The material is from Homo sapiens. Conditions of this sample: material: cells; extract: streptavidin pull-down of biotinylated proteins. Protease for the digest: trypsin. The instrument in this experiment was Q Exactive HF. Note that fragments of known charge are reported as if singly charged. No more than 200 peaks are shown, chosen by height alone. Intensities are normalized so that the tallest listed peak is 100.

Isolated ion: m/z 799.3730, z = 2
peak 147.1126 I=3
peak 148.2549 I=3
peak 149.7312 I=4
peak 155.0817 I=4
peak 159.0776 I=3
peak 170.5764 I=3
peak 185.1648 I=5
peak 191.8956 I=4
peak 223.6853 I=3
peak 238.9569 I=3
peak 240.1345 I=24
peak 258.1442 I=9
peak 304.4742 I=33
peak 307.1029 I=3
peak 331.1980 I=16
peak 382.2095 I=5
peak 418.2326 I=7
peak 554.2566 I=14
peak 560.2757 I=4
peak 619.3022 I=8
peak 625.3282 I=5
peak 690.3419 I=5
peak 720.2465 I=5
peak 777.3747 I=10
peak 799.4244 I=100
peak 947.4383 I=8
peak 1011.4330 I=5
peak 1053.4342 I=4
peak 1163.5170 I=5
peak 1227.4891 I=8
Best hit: ASVLDTSM[+15.9949]SAGSGSPSK
Certainty: almost certain
Alternative assignments: nothing close
PTMs: oxidation on M8
Molecular formula: C63H108N18O28S
Calculated monoisotopic mass: 1596.7301 Da
Mass error: +0.8 ppm
Share of listed intensity explained: 33%
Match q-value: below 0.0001
Taxon: Homo sapiens
Order not shown by the fragments: A1-S2, L4-T6, S7-M8, G11-G13, P15-S16
Ion assignments:
y1 147.11
y3 331.20
y4 418.23
y7 619.30
y8 690.34
y9 777.37
y11 1011.43
b2 159.08
b3 258.14
y11-64 947.44
y13-64 1163.52
b3-18 240.13